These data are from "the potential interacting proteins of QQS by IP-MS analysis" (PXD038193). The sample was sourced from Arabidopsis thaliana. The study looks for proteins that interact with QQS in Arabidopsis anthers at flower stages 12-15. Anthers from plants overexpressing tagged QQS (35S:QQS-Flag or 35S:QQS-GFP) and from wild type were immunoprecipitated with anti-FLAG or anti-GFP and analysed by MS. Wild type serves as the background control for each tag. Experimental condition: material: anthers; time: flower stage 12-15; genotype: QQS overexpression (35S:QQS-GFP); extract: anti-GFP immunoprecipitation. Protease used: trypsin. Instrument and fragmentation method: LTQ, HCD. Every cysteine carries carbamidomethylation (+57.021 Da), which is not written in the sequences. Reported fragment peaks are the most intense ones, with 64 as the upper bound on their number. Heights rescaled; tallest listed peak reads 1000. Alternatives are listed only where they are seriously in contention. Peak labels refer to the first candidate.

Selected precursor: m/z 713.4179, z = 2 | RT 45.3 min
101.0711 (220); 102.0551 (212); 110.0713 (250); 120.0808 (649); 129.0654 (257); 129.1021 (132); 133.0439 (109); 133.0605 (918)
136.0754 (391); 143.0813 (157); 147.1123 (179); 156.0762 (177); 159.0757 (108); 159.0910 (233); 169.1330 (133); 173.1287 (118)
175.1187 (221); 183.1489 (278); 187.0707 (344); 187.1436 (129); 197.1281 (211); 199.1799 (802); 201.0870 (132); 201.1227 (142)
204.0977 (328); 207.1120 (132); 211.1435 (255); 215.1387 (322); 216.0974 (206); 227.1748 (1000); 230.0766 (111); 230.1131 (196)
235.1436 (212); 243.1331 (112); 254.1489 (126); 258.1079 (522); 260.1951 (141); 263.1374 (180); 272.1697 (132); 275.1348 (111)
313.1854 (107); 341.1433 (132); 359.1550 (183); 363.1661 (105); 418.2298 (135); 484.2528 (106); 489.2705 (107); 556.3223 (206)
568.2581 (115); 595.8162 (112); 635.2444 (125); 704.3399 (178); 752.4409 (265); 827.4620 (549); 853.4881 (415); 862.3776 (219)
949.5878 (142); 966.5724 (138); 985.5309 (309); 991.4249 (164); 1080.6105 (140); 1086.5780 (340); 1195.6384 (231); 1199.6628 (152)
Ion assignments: {"y1": 147.1123, "y2": 260.1951, "y4": 489.2705, "y7": 827.4620, "y9": 985.5309, "y10": 1086.5780, "y11": 1199.6628, "b2": 227.1748, "y1-H2O": 129.1021, "a2": 199.1799, "imm Q": 101.0711}
Best candidate: LLLTGTPLQNDLK [confident]
Formula: C64H112N16O20
Mass error: -1.8 ppm
Share of listed intensity explained: 26%
Measured neutral mass: 1424.821 Da